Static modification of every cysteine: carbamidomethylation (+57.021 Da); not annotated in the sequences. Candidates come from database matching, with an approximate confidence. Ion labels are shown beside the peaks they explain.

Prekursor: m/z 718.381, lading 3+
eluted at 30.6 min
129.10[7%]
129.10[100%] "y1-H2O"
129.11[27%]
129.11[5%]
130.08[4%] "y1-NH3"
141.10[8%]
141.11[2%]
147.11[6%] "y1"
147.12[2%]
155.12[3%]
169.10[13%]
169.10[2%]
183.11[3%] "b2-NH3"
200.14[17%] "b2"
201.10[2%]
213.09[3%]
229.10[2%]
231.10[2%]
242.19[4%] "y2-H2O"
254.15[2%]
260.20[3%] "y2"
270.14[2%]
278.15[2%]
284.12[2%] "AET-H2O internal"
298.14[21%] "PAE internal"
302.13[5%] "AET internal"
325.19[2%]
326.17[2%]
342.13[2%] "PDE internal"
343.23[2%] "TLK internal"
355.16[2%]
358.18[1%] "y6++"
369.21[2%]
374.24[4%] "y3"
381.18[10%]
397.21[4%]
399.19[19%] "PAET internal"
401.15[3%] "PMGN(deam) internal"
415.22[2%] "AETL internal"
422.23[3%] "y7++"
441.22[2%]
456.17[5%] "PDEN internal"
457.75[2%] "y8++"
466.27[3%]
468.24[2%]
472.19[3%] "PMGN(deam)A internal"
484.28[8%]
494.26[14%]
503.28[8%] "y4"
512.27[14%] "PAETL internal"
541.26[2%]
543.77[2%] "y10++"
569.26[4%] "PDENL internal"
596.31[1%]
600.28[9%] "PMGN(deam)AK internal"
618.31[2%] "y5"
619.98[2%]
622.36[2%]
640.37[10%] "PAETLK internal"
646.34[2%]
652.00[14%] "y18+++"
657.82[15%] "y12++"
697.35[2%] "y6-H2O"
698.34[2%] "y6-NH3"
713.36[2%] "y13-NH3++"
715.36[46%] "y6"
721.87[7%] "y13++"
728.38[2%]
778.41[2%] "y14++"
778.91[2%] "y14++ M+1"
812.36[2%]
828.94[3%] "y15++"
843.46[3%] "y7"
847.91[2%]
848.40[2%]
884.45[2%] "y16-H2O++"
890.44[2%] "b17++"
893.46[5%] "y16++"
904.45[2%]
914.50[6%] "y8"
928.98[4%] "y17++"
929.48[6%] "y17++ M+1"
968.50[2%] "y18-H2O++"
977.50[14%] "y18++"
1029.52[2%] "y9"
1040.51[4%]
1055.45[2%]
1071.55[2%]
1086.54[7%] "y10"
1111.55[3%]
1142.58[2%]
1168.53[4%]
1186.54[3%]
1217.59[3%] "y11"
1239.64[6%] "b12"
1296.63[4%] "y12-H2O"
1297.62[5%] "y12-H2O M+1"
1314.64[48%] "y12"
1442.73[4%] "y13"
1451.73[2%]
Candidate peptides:
1) AKPAETLKPMGN(deam)AKPDENLK (prob. 0.99)
Modified residues: deamidation on N12; Chemical formula: C93H157N25O31S; Explained intensity: 73%; Backbone bonds with an ion: 18 of 19; Protein match: Myosin light chain kinase, smooth muscle (MYLK, Q15746); Observed mass: 2152.121 Da

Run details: The analysed material came from Homo sapiens. Sample conditions: clinical group: histologically normal; time: adult; material: urinary bladder; extract: basic reversed-phase peptide fractionation; method: basic reversed-phase fractionation, LTQ Orbitrap Elite; fraction: 23. The technique used to fragment the peptides was HCD.